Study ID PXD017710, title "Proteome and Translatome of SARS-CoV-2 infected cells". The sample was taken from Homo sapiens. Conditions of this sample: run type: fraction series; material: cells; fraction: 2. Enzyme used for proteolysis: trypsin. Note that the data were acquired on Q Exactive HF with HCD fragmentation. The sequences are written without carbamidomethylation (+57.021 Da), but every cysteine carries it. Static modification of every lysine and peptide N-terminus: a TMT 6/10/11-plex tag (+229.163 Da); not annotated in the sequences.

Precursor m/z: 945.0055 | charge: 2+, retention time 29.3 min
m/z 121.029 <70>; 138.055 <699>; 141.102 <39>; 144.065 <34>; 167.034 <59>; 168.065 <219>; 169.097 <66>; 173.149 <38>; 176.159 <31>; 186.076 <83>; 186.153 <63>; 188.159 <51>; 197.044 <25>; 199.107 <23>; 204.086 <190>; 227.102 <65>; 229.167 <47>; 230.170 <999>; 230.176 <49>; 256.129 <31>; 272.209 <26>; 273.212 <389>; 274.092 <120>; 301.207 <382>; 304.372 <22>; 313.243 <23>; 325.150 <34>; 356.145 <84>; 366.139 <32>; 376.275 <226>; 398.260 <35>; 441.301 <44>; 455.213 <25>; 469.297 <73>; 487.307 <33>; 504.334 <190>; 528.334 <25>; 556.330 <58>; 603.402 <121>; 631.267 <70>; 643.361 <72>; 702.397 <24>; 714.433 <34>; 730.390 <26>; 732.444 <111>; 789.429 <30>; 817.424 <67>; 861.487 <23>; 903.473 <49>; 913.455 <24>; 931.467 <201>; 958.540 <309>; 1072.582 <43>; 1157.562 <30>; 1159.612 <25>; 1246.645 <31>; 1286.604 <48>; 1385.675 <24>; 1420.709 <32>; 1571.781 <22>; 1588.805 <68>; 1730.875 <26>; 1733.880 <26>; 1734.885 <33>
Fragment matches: 141.102 [internal PA-CO], 169.097 [internal PA], 199.107 [internal PE-CO], 227.102 [internal PE], 230.170 [cleaved tag], 256.129 [internal PAS], 273.212 [a(1)], 301.207 [b(1)], 356.145 [internal PEE], 376.275 [y(1)], 398.260 [b(2)], 441.301 [a(3)], 455.213 [internal PEEV], 469.297 [b(3)], 487.307 [y(2)-NH3], 504.334 [y(2)], 528.334 [a(4)], 556.330 [b(4)], 603.402 [y(3)], 643.361 [b(5)], 702.397 [a(6)], 714.433 [y(4)-H2O], 730.390 [b(6)], 732.444 [y(4)], 789.429 [a(7)], 817.424 [b(7)], 861.487 [y(5)], 903.473 [a(8)], 913.455 [b(8)-H2O], 931.467 [b(8)], 958.540 [y(6)], 1072.582 [y(7)], 1157.562 [b(10)], 1159.612 [y(8)], 1246.645 [y(9)], 1286.604 [b(11)], 1385.675 [b(12)], 1420.709 [y(11)], 1571.781 [y(13)-NH3], 1588.805 [y(13)]
ID: APASSSSNPEEVQK
Est. probability: 99%
Elemental formula: C74[13C]8H135N19[15N]2O29
Monoisotopic mass: 1887.9944 Da
From protein: Kanadaptin (SLC4A1AP, Q9BWU0)
Organism: Homo sapiens
Residues whose order the peaks leave open: none